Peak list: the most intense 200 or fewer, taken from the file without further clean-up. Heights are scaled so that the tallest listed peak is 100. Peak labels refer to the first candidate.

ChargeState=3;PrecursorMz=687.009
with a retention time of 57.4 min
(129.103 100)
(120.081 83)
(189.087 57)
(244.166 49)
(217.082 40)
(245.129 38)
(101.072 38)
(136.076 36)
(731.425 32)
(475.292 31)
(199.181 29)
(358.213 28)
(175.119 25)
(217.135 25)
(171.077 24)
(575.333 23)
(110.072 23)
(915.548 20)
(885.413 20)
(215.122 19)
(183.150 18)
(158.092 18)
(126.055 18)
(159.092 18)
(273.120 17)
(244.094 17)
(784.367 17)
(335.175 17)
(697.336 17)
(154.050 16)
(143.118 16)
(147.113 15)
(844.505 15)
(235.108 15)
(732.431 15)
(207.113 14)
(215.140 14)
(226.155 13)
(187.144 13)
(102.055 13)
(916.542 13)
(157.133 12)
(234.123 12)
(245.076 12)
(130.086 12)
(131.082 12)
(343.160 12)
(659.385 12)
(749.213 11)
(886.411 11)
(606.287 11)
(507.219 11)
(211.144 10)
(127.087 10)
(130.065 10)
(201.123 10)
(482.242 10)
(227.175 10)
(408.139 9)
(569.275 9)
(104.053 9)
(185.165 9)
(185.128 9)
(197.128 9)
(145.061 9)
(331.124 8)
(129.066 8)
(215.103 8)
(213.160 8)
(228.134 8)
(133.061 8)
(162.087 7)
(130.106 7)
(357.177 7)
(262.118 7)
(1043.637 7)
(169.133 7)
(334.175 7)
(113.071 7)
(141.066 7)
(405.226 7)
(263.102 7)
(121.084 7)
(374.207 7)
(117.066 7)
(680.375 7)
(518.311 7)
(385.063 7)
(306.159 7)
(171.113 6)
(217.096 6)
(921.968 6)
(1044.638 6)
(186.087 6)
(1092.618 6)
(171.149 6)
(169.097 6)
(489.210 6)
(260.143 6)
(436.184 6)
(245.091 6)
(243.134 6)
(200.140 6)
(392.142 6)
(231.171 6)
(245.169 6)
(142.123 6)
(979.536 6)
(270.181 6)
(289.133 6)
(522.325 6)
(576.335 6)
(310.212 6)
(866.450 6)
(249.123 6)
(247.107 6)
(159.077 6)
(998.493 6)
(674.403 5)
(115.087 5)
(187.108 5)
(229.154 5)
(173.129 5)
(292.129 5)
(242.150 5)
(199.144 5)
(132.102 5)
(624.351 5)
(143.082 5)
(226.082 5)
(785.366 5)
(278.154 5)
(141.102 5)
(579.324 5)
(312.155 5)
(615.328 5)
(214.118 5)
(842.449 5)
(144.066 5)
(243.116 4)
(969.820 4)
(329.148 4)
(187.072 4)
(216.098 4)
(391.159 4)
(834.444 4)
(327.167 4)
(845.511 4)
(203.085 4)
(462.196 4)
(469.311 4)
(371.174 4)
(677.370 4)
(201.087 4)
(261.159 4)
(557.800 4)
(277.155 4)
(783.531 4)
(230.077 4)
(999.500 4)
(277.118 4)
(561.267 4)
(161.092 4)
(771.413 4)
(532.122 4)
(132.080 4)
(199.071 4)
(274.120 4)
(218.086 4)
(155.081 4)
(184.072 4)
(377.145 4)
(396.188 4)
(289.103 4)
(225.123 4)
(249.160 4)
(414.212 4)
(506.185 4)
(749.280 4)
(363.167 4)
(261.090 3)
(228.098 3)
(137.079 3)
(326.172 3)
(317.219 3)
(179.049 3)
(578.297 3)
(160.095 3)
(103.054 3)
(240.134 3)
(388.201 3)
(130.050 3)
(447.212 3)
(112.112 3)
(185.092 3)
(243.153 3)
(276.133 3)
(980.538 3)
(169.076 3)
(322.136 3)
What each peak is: y1 = 147.11 | y2 = 278.15 | y3 = 335.18 | y4 = 482.24 | y5 = 569.28 | y7 = 697.34 | y8 = 784.37 | y9 = 885.41 | y10 = 998.49 | b2 = 145.06 | b3 = 273.12 | b4 = 436.18 | b5 = 507.22 | b6 = 606.29 | y1-H2O = 129.10 | y1-NH3 = 130.09 | y2-H2O = 260.14 | y5-H2O²⁺ = 276.13 | b5-H2O = 489.21 | a2 = 117.07 | a6 = 578.30 | internal-SGA = 216.10 | internal-AVV = 270.18 | internal-SFG-H2O = 274.12 | internal-SFG = 292.13 | internal-YAV = 334.18 | internal-VDQ = 343.16 | internal-DQL = 357.18 | internal-QYA = 363.17 | imm. Q = 101.07 | imm. M = 104.05 | imm. F = 120.08 | imm. Y = 136.08 | imm. F+i = 121.08 | imm. Y+i = 137.08 | y8+i = 785.37 | y9+i = 886.41 | y10+i = 999.50
Best match: SGQYAVVDQLLTSGASFGMK
Confidence: high
Monoisotopic mass: 2058.0092 Da
Observed mass: 2058.005 Da

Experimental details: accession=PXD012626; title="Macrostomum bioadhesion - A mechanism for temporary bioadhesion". The sample material stems from Macrostomum lignano. Sample details: strain: DV1. Digestion of the proteins employed trypsin. Run on Q Exactive, fragmented with HCD.